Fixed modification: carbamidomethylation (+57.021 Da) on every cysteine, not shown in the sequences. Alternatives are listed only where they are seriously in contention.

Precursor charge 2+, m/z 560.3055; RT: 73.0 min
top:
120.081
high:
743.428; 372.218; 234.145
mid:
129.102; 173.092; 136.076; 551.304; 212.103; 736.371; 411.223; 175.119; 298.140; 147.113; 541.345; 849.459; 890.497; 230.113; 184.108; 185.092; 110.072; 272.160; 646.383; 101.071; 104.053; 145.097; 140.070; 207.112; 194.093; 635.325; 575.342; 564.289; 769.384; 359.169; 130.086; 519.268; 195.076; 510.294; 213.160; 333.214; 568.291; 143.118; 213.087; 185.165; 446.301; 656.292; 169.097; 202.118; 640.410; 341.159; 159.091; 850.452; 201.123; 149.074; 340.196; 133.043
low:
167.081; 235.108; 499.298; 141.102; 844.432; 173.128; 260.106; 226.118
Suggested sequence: QTFPAELVSK, probability 0.99
Elemental formula: C51H82N12O16
Precursor mass error: -0.6 ppm
Backbone bonds with an ion: 8 of 9
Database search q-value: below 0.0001
Protein match: Telomere-associated protein RIF1 (Rif1, Q6PR54)
Protein positions: 126-135
Species: Mus musculus
Residues whose order the peaks leave open: Q1-T2
Fragment assignments: y1 +K at 147.113 | y2 +S at 234.145 | y3 +V at 333.214 | y4 +L at 446.301 | y5 +E at 575.342 | y6 +A at 646.383 | y7 +P at 743.428 | y7 2+ at 372.218 | y8 +F at 890.497 | b2 +QT at 230.113 | y1-H2O at 129.102 | y1-NH3 at 130.086 | b2-H2O at 212.103 | b2-NH3 at 213.087 | b3-H2O at 359.169 | b7-H2O at 769.384 | a1 at 101.071 | a2 at 202.118 | p-H2O 2+ at 551.304 | internal-PA-CO at 141.102 | internal-PA at 169.097 | internal-LV-CO at 185.165 | internal-LV at 213.160 | internal-PAE at 298.140 | internal-PAEL at 411.223 | internal-PAELV at 510.294 | immonium F at 120.081
Apparently also in the isolation window: TAVLTAFANGR, 2+, precursor 560.81. Ions: b2 at 173.092 | y1 at 175.119 | b3 at 272.160 | y5 at 564.289 | y6 at 635.325 | y7 at 736.371 | y8 at 849.459

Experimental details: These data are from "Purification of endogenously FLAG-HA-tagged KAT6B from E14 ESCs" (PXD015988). The material is from Mus musculus. Sample details: strain: E14 embryonic stem cells; material: nuclear extract; genotype: endogenous N-terminal FLAG-HA-tagged Kat6b; treatment: FLAG affinity purification, bait KAT6B; extract: anti-FLAG pull-down eluate, in-gel trypsin digest. The proteins had been digested by trypsin. Mass spectrometer: Orbitrap Fusion Lumos. Fragmentation method: HCD.